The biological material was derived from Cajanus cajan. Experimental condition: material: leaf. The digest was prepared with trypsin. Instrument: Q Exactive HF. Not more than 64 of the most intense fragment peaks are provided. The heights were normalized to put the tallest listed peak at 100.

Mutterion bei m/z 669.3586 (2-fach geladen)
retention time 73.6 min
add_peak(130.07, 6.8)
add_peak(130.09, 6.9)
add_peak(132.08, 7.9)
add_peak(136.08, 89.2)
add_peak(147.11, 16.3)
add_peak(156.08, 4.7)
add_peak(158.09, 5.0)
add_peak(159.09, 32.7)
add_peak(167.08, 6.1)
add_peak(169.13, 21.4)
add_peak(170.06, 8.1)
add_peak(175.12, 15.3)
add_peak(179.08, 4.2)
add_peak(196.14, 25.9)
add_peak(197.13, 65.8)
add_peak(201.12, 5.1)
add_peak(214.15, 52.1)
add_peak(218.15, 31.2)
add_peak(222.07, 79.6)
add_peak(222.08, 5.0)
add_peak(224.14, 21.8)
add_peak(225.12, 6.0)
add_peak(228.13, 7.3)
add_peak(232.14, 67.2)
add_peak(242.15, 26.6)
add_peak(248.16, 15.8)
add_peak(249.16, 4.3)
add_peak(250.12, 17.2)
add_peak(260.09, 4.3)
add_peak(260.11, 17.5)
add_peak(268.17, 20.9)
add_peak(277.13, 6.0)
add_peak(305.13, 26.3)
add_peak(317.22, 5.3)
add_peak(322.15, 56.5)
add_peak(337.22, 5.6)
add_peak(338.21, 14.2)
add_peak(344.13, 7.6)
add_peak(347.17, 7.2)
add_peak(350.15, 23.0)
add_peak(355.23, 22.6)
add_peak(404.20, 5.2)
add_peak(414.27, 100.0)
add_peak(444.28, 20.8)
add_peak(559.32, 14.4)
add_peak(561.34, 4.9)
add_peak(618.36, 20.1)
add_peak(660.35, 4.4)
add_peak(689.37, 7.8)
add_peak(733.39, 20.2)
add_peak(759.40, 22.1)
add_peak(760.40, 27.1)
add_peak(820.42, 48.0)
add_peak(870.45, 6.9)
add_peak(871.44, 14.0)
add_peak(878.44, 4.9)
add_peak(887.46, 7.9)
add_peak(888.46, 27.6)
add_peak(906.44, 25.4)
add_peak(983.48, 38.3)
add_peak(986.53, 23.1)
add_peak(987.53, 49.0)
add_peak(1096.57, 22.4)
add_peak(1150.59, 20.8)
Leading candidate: QLLYSDGFPVAK (high)
Mods: none
Chemical formula: C63H96N14O18
Monoisotopic mass: 1336.7027 Da
Intensity explained: 50%
Cleavages seen: 10 of 11
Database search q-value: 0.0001
Protein: Aminotransferase class I/classII large domain-containing protein (KK1_000696, A0A151SIA9)
Residues: 331-342
Interpreted peaks: y(1)-NH3 130.09 | imm. Y 136.08 | y(1) 147.11 | int. PV-CO 169.13 | int. PV 197.13 | y(2)-NH3 201.12 | a(2) 214.15 | y(2) 218.15 | b(2)-H2O 224.14 | b(2)-NH3 225.12 | b(2) 242.15 | int. SDG 260.09 | int. PVA 268.17 | y(3) 317.22 | b(3)-H2O 337.22 | b(3)-NH3 338.21 | b(3) 355.23 | y(4) 414.27 | y(5) 561.34 | y(6) 618.36 | p-H2O(2+) 660.35 | y(7) 733.39 | y(8) 820.42 | b(8)-H2O 906.44 | y(9) 983.48 | y(10) 1096.57